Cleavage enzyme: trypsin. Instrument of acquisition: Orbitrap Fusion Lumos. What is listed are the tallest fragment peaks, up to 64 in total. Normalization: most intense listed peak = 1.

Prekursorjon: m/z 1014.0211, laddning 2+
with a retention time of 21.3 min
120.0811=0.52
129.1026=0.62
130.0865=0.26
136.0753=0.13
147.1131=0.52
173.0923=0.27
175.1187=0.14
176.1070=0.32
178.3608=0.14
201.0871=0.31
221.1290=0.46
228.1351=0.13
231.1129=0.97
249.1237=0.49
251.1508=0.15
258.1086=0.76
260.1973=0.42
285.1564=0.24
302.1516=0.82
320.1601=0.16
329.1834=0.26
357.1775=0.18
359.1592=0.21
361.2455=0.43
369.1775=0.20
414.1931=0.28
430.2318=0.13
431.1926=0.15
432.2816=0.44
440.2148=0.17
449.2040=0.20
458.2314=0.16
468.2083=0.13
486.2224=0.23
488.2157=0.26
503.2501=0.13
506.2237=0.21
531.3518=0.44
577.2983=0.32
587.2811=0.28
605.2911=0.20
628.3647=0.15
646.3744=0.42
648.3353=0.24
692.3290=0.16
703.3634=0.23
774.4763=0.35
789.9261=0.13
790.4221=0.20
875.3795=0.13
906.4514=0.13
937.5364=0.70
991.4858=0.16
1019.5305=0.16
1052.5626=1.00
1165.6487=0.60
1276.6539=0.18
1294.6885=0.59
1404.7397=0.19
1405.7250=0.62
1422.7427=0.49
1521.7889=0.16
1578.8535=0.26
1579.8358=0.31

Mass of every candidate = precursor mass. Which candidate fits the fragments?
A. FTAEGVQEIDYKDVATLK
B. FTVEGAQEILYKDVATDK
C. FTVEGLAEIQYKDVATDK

FTAEGVQEIDYKDVATLK, option A. Matches among the b and y ions: 19 for A, 7 for B and 2 for C.

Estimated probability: 99%
Peak assignments:
mz,ion
147.1131,y1
260.1973,y2
361.2455,y3
432.2816,y4
531.3518,y5
646.3744,y6
774.4763,y7
937.5364,y8
1052.5626,y9
1165.6487,y10
1294.6885,y11
1422.7427,y12
1578.8535,y14
789.9261,y14++
249.1237,b2
320.1601,b3
449.2040,b4
506.2237,b5
605.2911,b6
129.1026,y1-H2O
130.0865,y1-NH3
628.3647,y6-H2O
1404.7397,y12-H2O
1405.7250,y12-NH3
703.3634,y12-NH3++
231.1129,b2-H2O
302.1516,b3-H2O
431.1926,b4-H2O
488.2157,b5-H2O
587.2811,b6-H2O
221.1290,a2
577.2983,a6
173.0923,int(TA)
201.0871,int(AE)
228.1351,int(VQ)
258.1086,int(QE)
285.1564,int(GVQ)
357.1775,int(VQE)
359.1592,int(TAEG)
486.2224,int(QEID)
120.0811,immonium F
136.0753,immonium Y
790.4221,y14++ M+1